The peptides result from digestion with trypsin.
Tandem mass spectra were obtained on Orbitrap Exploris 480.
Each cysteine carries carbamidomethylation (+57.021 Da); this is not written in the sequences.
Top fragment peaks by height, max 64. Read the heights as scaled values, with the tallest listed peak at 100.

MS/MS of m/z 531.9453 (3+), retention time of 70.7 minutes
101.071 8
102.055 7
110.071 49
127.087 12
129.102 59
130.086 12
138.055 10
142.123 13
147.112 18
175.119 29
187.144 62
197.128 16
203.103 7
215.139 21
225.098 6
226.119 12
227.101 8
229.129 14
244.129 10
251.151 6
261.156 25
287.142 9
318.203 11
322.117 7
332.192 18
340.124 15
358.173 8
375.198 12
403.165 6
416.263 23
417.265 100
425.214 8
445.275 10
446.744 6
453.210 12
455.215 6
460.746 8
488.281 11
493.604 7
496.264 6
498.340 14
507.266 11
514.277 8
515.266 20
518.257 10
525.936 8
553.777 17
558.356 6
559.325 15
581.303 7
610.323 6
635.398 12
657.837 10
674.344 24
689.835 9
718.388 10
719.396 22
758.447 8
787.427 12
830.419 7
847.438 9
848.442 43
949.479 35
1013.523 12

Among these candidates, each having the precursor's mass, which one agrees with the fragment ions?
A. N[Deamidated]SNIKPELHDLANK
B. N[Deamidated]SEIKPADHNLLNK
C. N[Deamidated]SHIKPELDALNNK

N[Deamidated]SHIKPELDALNNK, option C. The counts of b and y ions that match are 4 for A, 2 for B and 16 for C.

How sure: 95%
Ion assignments: 147.112 (y1), 261.156 (y2), 375.198 (y3), 488.281 (y4), 559.325 (y5), 674.344 (y6), 787.427 (y7), 1013.523 (y9), 507.266 (y9(2+)), 493.604 (y13(3+)), 340.124 (b3), 453.210 (b4), 581.303 (b5), 460.746 (b8(2+)), 518.257 (b9(2+)), 553.777 (b10(2+)), 610.323 (b11(2+)), 129.102 (y1-H2O), 130.086 (y1-NH3), 244.129 (y2-NH3), 358.173 (y3-NH3), 322.117 (b3-H2O), 425.214 (a4), 525.936 (parent-H2O(3+)), 455.215 (PELD internal), 102.055 (immonium E), 110.071 (immonium H)